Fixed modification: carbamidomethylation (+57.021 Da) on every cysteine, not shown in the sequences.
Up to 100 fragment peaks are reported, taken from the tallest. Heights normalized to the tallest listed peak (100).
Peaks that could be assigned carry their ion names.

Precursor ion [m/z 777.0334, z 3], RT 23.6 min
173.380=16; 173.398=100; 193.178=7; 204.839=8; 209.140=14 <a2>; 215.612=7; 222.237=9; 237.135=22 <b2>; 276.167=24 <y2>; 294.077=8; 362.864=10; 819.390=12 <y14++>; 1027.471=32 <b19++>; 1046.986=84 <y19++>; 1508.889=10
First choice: HVAATPDKVAYHFEGEEGDTR
Certainty: 60%
Observed mass: 2328.078 Da

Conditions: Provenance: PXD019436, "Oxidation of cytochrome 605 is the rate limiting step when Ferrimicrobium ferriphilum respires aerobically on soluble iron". Species of origin: Ferrimicrobium acidiphilum DSM 19497. Experimental condition: run type: fraction series; strain: DSM 19497; material: cells; fraction: basic reverse phase fraction 05. Digestion enzyme: trypsin. Fragmentation: HCD; instrument: Orbitrap Fusion.